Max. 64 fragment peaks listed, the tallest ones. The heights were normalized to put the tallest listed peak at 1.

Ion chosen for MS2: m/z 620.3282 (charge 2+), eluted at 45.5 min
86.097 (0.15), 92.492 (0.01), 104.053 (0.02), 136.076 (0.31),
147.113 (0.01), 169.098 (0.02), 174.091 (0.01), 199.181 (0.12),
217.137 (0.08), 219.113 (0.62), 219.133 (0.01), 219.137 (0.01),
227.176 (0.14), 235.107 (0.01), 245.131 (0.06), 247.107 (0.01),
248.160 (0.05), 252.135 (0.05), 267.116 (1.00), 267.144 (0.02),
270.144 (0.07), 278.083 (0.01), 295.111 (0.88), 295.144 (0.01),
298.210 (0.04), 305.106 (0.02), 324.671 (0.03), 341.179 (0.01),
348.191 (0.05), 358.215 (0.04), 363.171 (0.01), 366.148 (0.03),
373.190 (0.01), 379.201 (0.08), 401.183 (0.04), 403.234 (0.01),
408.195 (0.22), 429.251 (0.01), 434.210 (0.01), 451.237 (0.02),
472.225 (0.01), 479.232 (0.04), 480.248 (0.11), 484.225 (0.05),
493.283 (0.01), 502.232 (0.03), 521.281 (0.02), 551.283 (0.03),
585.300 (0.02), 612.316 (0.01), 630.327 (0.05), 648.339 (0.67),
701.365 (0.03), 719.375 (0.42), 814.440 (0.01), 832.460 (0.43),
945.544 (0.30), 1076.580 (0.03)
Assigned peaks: y1+ 147.113, y2+ 248.160, y3+ 379.201, y4+ 480.248, y5+ 551.283, y6+ 648.339, y6++ 324.671, y7+ 719.375, y8+ 832.460, y9+ 945.544, y10+ 1076.580, b2+ 295.111, b3+ 408.195, b4+ 521.281, y5-H2O++ 267.144, y6-H2O+ 630.327, y7-H2O+ 701.365, a2+ 267.116, a4+ 493.283, int AP 169.098, int IL-CO 199.181, int MI-CO 217.137, int IL 227.176, int MI 245.131, int PAT-H2O 252.135, int PAT 270.144, int ILA 298.210, int APAT 341.179, int MIL 358.215, int PATM 401.183, int MILA 429.251, int PATMT 502.232, L/I immonium 86.097, M immonium 104.053, Y immonium 136.076
Putative peptide: YMILAPATMTK
Match confidence: 0.99
PTMs: none
Calculated mass: 1238.6403 Da
Precursor mass error: +1.2 ppm
Bond coverage: 10 of 10
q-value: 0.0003
Species: Psylliodes chrysocephalus
Measured neutral mass: 1238.642 Da
Order not fixed by the main ion series: none

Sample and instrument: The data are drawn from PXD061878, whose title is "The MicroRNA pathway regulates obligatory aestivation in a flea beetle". Biological source: Psylliodes chrysocephalus. Sample details: material: whole body, adult females (pool of 4). Digestion: trypsin. Mass spectrometer Q Exactive, fragmentation HCD.